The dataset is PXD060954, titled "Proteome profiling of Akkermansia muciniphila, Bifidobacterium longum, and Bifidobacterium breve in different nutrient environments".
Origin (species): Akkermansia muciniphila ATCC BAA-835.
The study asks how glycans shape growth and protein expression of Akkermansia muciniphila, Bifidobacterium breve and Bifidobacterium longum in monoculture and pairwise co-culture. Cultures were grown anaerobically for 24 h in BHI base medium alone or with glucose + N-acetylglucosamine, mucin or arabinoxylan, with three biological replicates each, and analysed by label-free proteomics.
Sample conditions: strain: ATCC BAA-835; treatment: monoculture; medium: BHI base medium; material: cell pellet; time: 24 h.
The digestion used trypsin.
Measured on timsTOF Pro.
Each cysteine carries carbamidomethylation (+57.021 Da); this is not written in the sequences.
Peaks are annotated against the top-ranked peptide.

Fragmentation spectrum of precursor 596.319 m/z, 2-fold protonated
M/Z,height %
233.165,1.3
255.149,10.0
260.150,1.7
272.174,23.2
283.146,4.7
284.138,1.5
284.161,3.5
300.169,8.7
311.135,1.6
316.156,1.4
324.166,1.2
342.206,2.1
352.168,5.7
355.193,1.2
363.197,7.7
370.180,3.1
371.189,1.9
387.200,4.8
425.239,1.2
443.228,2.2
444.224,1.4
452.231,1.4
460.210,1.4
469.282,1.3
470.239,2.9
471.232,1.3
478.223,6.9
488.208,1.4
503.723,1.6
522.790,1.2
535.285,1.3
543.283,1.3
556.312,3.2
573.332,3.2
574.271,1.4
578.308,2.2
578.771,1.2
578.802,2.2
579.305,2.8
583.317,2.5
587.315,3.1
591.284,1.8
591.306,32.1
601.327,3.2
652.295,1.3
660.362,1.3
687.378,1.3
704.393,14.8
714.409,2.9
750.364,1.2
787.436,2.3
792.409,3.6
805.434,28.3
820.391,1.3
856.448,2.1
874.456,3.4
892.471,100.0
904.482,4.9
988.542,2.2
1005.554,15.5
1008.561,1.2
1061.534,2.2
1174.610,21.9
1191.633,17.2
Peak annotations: 363.197 y3 +STR | 478.223 y4 +D | 591.306 y5 +L | 704.393 y6 +L | 805.434 y7 +T | 892.471 y8 +S | 1005.554 y9 +L | 300.169 b2 +WL | 387.200 b3 +S | 601.327 b5 +TL | 714.409 b6 +L | 460.210 y4-H2O | 574.271 y5-NH3 | 787.436 y7-H2O | 874.456 y8-H2O | 470.239 b4-H2O | 583.317 b5-H2O | 272.174 a2 | 573.332 a5 | 587.315 precursor-H2O 2+ | 1191.633 precursor
Putative peptide: WLSTLLDSTR, probability 99%
Mods: none | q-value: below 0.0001 | Source protein: Phospholipid/glycerol acyltransferase (Amuc_0339, B2UMX2) | Protein positions: 685-694 | Species: Akkermansia muciniphila | Residues whose order the peaks leave open: S8-R10